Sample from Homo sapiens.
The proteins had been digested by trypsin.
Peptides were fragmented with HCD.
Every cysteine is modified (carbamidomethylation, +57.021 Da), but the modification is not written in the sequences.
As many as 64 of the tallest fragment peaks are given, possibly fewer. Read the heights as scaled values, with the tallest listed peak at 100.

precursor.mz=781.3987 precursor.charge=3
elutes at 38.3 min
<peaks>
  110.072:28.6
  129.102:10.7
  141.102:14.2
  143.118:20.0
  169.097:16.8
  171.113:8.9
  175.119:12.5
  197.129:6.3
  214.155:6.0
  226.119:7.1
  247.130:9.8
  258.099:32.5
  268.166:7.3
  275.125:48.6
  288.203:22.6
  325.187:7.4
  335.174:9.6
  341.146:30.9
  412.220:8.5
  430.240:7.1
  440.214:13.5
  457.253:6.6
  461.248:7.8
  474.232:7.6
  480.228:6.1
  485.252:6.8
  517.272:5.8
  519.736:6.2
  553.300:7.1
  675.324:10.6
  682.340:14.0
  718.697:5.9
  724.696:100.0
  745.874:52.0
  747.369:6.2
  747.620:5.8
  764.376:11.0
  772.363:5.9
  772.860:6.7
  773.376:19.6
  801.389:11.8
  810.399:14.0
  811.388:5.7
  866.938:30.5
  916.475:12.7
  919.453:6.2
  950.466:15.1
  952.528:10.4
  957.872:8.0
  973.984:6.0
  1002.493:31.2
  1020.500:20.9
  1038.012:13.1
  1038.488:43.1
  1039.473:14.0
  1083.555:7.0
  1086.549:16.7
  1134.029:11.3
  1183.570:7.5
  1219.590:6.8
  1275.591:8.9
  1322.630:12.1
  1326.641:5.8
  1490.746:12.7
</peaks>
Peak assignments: {"y3": 335.174, "y10++": 519.736, "y14": 1490.746, "y14++": 745.874, "y15++": 810.399, "y16++": 866.938, "y17++": 916.475, "y18++": 973.984, "y19++": 1002.493, "y20++": 1038.012, "y21++": 1086.549, "y21+++": 724.696, "b2": 171.113, "b3": 268.166, "y1-H2O": 129.102, "y15-H2O++": 801.389, "a2": 143.118, "int PAG": 226.119, "int PVQ": 325.187, "int PAGD": 341.146, "int PAGDV": 440.214, "int PAGDVL": 553.300, "H immonium": 110.072}
Potential peptides:
1) GLPAGDVLEPVQKPHEGPGEMGK (99%)
PTMs: none; Molecular formula: C102H164N28O33S; Share of listed intensity explained: 48%; Bonds covered: 10 of 22; Protein match: Polypeptide N-acetylgalactosaminyltransferase 1 (GALNT1, Q10472); Measured neutral mass: 2341.174 Da; Order not shown by the fragments: G1-L2, P10-K13, P14-E20, M21-K23